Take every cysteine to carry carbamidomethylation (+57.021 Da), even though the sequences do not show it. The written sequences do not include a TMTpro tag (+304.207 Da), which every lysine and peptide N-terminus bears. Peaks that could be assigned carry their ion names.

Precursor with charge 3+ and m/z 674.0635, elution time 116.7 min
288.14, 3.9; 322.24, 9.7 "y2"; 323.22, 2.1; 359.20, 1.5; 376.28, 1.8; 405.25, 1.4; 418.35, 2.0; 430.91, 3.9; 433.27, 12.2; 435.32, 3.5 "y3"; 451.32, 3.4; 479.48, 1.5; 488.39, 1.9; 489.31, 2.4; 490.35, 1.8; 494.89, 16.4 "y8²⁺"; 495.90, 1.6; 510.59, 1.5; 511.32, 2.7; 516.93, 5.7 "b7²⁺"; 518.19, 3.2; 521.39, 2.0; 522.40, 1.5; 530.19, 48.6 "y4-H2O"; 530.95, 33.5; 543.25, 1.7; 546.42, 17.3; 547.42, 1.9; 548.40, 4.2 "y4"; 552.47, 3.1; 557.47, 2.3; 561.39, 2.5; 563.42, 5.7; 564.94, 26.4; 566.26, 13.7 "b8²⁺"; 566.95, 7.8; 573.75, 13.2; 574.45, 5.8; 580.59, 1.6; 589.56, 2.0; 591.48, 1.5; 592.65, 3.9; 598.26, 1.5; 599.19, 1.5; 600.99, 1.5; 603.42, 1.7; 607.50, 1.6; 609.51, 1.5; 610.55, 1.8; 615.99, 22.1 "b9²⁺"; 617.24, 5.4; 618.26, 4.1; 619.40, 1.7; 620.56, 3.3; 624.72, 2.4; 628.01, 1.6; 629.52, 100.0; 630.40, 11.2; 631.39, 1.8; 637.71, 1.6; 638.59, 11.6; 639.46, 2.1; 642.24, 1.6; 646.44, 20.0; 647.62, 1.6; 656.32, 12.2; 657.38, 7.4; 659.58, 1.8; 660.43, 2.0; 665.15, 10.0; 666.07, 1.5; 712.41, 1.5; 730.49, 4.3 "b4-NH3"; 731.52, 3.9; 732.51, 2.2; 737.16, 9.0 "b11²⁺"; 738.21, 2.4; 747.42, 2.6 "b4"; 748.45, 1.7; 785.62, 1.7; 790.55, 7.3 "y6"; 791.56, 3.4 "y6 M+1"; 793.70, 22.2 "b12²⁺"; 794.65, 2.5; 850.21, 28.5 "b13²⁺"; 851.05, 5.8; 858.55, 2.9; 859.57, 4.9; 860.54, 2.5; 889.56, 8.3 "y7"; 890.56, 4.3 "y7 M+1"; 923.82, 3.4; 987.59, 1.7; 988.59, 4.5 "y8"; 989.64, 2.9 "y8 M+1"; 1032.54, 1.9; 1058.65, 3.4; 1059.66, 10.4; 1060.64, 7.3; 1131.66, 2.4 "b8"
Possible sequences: {"LSQNLDGVVIELLFR": "high"}
Elemental formula: C86[13C]7H155N21[15N]2O26
Theoretical neutral mass: 2019.1689 Da
Bond coverage: 7 of 14
Protein match: Protein EFR3 homolog B (EFR3B, Q9Y2G0)
Protein positions: 642-656
Protein's organism: Homo sapiens
Measured neutral mass: 2019.169 Da
Residues the ladder does not order: L1-N4, L5-G7, I10-E11, F14-R15

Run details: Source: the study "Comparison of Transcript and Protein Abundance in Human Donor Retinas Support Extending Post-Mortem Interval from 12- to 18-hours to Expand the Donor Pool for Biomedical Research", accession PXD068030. Sample organism: Homo sapiens. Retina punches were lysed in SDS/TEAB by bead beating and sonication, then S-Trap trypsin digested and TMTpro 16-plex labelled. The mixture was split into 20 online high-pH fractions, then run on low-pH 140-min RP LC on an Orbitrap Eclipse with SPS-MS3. Conditions of this sample: material: retina (macular punch inferior to fovea); mixed in multiplex: post-mortem interval 12 h and 18 h, 7 donors; fraction: high pH fraction 32% acetonitrile. Proteins were proteolysed with trypsin. Note that the data were acquired on Orbitrap Eclipse with CID fragmentation. Fragment m/z values are accurate only to about 0.5.